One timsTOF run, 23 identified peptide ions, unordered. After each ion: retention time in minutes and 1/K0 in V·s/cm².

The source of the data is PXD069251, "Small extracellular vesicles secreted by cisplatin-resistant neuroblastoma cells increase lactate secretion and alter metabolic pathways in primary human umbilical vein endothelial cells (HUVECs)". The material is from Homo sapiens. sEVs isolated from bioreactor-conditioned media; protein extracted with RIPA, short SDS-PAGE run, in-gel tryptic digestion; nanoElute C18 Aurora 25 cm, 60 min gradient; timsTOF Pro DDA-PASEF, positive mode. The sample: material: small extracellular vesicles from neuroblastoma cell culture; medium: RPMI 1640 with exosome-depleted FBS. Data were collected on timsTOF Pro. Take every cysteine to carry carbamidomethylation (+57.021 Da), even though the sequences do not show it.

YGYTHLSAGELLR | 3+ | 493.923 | 29.4 min | 0.778
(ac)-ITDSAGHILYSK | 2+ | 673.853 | 27.0 min | 0.980
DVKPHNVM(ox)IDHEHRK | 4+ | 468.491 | 8.1 min | 0.766
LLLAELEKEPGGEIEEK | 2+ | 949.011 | 34.8 min | 1.196
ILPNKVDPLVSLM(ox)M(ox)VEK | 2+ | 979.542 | 38.4 min | 1.168
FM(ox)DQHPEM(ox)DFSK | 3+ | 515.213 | 14.3 min | 0.838
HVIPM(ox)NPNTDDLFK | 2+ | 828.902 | 27.2 min | 1.048
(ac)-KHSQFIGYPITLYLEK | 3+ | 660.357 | 43.4 min | 0.855
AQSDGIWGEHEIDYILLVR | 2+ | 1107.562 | 50.5 min | 1.348
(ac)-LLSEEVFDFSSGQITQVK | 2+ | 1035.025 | 55.2 min | 1.280
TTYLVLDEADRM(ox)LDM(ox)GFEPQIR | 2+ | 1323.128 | 44.2 min | 1.342
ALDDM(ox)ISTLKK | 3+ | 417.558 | 19.7 min | 0.719
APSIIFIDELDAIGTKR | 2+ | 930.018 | 48.4 min | 1.195
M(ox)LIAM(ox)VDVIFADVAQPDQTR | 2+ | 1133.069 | 52.4 min | 1.234
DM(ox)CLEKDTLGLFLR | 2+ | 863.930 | 44.9 min | 1.101
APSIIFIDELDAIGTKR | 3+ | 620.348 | 48.4 min | 0.883
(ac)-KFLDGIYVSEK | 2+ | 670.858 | 35.5 min | 0.970
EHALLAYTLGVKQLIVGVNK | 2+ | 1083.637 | 43.2 min | 1.336
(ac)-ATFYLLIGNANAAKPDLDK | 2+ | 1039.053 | 44.1 min | 1.251
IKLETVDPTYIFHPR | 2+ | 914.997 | 37.5 min | 1.143
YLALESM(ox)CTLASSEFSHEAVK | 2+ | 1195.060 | 33.9 min | 1.288
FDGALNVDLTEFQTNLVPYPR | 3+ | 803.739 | 54.0 min | 0.940
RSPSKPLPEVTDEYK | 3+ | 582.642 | 16.4 min | 0.858